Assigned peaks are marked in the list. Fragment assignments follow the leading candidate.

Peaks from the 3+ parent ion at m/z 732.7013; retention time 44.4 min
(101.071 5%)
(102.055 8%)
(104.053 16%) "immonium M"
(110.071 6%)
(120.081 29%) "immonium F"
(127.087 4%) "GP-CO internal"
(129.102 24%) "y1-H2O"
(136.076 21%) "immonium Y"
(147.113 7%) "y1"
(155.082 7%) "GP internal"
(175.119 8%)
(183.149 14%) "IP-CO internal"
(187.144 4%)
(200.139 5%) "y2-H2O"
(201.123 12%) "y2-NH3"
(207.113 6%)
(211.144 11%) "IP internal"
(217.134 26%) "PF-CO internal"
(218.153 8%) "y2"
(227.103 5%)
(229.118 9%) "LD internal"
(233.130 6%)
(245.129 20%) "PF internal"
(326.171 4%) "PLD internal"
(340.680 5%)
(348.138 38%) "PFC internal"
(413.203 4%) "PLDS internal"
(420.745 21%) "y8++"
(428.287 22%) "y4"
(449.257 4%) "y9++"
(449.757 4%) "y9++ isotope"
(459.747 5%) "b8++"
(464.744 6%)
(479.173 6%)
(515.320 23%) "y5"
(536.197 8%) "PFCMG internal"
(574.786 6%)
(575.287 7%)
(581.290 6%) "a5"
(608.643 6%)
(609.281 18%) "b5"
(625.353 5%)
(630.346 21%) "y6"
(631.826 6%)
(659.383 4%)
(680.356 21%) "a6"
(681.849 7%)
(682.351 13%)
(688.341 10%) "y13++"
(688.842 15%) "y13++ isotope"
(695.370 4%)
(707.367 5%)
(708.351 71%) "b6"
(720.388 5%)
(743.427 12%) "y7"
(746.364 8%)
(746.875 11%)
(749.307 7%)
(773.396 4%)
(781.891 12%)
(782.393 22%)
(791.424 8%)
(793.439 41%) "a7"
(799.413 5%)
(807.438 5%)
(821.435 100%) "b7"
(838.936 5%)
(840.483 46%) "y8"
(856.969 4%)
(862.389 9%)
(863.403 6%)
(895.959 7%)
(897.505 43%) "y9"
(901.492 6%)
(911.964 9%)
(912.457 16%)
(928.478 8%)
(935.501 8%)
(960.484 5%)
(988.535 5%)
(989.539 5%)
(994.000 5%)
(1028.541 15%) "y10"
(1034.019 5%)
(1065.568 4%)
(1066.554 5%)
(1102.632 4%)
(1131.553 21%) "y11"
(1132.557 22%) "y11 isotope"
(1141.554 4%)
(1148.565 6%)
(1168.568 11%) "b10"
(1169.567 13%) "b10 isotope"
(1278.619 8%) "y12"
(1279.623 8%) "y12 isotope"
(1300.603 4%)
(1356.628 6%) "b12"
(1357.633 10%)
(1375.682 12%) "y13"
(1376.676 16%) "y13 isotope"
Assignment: GRTMYVIPFCMGPLDSPLAK
Reliability: probable, 90%
Formula: C99H158N24O26S3
Calculated mass: 2195.0941 Da
Precursor error: -5.5 ppm
Bonds covered: 14 of 19
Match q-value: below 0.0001
Source protein: Phosphoenolpyruvate carboxykinase [GTP] (pckG, B2URF0)
Position in protein: 111-130

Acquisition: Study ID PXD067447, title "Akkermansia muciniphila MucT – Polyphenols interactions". Derived from Akkermansia muciniphila ATCC BAA-835. Sample conditions: strain: MucT (ATCC BAA-835); material: cells; medium: basal medium; treatment: vehicle control; time: 21 h. The protease used was trypsin. Spectra were recorded on Orbitrap Exploris 480 using HCD fragmentation.